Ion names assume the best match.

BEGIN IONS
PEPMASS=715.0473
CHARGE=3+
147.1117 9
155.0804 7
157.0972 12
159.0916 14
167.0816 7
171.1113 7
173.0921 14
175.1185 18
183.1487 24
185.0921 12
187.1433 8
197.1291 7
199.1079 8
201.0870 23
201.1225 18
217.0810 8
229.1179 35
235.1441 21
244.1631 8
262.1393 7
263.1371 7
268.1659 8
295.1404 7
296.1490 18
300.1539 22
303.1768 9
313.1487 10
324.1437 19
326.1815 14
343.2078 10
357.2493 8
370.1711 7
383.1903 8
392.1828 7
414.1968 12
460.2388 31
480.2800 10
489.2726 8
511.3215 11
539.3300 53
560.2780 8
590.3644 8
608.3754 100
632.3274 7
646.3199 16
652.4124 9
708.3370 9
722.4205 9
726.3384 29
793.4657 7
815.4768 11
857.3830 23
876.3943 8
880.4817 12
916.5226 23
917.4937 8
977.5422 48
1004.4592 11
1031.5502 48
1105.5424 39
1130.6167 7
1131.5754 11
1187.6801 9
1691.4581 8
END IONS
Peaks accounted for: 147.11 y1; 357.25 y3; 511.32 y5; 608.38 y6; 722.42 y7; 793.47 y8; 880.48 y9; 977.54 y10; 489.27 y10^2; 1187.68 y12; 185.09 b2; 313.15 b3; 414.20 b4; 726.34 b7; 857.38 b8; 167.08 b2-H2O; 295.14 b3-H2O; 708.34 b7-H2O; 157.10 a2; 268.17 internal GPL; 370.17 internal PSAN
Peptide: SPQTPSQMVPLPSANPPGPLK - 99%
Mods: none | Elemental formula: C95H155N25O29S | Mass error: +2.7 ppm | Matched intensity: 35% | Bond coverage: 14 of 20 | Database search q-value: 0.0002 | Taxon: Homo sapiens | Order not shown by the fragments: S1-P2, P5-Q7, P10-L11, P17-G18, P19-L20

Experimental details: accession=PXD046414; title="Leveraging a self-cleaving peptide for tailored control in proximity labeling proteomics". The sample derives from Homo sapiens. Conditions of this sample: material: cells; extract: streptavidin pull-down of biotinylated proteins. Protease: trypsin. Note that the instrument was Q Exactive HF. Charge deconvolution was applied to those fragments whose charge was readable.